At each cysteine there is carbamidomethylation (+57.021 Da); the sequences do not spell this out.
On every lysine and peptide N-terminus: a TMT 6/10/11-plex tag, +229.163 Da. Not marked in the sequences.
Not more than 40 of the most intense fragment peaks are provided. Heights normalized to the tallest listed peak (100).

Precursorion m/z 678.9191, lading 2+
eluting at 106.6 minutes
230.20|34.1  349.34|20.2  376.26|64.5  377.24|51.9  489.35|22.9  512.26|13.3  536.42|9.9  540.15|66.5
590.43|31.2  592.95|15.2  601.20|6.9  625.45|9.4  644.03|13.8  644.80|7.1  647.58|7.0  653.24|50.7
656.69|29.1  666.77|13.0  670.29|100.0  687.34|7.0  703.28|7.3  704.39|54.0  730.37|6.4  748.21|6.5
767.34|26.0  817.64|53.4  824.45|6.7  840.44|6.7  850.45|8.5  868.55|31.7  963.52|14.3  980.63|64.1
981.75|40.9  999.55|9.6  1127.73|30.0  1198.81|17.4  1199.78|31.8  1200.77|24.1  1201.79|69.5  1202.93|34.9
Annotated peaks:
376.26,y1
489.35,y2
590.43,y3
704.39,y4
817.64,y5
980.63,y6
540.15,b2
653.24,b3
767.34,b4
868.55,b5
687.34,y4-NH3
850.45,b5-H2O
349.34,a1
512.26,a2
625.45,a3
840.44,a5
963.52,b6-H2O or y6-NH3
670.29,parent-H2O 2+
981.75,y6 iso1
Hits:
#1 FYLNTIK - 99%
PTMs: only the fixed ones; Elemental formula: C60[13C]8H107N11[15N]2O15; Monoisotopic mass: 1355.8219 Da; Mass error: +1.3 ppm; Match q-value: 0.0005; From protein: Tryptophanyl-tRNA synthetase (PAPYR_6245, A0ABQ8UFU8); Protein positions: 122-128; Taxon: Paratrimastix pyriformis; Measured neutral mass: 1355.824 Da; Order not fixed by the main ion series: none

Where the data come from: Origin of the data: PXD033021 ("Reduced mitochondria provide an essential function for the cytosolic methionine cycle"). The sample was sourced from Paratrimastix pyriformis. Sample conditions: material: cells; tmt channels: differential centrifugation subcellular fractions (LOPIT). Peptides were produced with trypsin as the protease. Instrument used: Orbitrap Fusion. Fragmentation used: CID. Expect fragment mass errors of up to 0.5 m/z.